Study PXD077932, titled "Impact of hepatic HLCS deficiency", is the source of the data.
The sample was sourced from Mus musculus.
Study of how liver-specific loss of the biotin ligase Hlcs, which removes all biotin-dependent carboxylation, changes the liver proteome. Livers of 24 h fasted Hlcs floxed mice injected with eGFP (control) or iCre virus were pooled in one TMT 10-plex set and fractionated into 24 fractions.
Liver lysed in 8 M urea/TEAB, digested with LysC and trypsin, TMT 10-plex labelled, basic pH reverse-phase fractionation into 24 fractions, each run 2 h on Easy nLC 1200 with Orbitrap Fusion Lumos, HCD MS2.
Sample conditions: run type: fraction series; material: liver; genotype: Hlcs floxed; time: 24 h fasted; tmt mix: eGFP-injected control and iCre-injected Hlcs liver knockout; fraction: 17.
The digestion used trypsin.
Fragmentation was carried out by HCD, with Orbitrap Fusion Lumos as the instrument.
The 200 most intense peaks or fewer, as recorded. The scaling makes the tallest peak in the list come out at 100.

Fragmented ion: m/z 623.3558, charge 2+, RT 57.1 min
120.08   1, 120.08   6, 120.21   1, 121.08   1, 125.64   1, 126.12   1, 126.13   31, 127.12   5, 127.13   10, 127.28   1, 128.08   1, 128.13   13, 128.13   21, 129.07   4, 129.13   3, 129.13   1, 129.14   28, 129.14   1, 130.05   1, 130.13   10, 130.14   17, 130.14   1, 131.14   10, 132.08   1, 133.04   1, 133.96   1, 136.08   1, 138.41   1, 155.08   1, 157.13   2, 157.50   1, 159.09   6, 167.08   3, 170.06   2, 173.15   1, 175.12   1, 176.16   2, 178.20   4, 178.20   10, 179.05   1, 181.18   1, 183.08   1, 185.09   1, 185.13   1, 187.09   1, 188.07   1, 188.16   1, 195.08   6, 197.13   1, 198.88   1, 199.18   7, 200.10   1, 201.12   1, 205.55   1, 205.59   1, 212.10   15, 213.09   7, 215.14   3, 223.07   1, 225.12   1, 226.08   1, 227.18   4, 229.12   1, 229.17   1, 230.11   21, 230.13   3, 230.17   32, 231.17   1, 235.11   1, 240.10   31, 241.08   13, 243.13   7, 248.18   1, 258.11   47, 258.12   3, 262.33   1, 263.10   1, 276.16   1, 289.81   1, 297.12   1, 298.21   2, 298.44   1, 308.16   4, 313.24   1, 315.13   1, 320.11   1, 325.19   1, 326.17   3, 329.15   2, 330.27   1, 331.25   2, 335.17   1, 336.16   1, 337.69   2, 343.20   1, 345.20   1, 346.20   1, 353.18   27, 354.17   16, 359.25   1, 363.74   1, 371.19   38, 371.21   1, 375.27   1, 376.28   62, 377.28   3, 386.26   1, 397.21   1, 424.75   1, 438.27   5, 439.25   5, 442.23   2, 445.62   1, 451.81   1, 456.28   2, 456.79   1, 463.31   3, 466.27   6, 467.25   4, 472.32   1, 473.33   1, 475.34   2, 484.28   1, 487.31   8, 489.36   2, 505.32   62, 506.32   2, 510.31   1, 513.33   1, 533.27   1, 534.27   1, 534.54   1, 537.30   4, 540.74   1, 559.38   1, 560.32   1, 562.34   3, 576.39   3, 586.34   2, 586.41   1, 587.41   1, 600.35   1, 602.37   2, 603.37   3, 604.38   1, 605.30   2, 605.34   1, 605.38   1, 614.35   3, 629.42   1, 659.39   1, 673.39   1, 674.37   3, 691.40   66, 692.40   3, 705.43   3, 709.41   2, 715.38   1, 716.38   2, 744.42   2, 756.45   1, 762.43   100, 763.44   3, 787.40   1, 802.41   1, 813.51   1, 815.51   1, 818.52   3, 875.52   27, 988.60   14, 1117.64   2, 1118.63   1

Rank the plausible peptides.
1. QELIAWEK(+229.16) (prob. 99%)

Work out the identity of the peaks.
376.28 (y1) | 505.32 (y2) | 691.40 (y3) | 762.43 (y4) | 875.52 (y5) | 988.60 (y6) | 1117.64 (y7) | 258.11 (b2) | 371.19 (b3) | 484.28 (b4) | 359.25 (y1-NH3) | 487.31 (y2-H2O) | 673.39 (y3-H2O) | 674.37 (y3-NH3) | 744.42 (y4-H2O) | 240.10 (b2-H2O) | 241.08 (b2-NH3) | 353.18 (b3-H2O) | 354.17 (b3-NH3) | 466.27 (b4-H2O) | 467.25 (b4-NH3) | 537.30 (b5-H2O) | 230.11 (a2) | 343.20 (a3) | 456.28 (a4) | 614.35 (precursor-H2O++) | 157.13 (int(IA-CO)) | 185.13 (int(IA)) | 199.18 (int(LI-CO)) | 215.14 (int(EL-CO)) | 225.12 (int(EL-H2O)) | 227.18 (int(LI)) | 230.13 (int(AW-CO)) | 243.13 (int(EL)) | 258.12 (int(AW)) | 298.21 (int(LIA)) | 371.21 (int(IAW)) | 159.09 (imm. W) | 230.17 (tag ion) | 126.12 (tag reporter) | 126.13 (tag reporter) | 127.12 (tag reporter) | 127.13 (tag reporter) | 128.13 (tag reporter) | 128.13 (tag reporter) | 129.13 (tag reporter) | 129.13 (tag reporter) | 129.14 (tag reporter) | 129.14 (tag reporter) | 130.13 (tag reporter) | 130.14 (tag reporter) | 130.14 (tag reporter) | 131.14 (tag reporter) | 231.17 (tag ion 13C) | 377.28 (y1 13C) | 506.32 (y2 13C) | 692.40 (y3 13C) | 763.44 (y4 13C)

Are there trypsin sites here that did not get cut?
None.

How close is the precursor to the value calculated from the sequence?
The mass error is +0.2 ppm, as the calculated m/z is 623.3557.

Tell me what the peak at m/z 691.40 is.
The peak at m/z 691.40 is the ion y3, which here means the last 3 residues (WEK), charge 1+.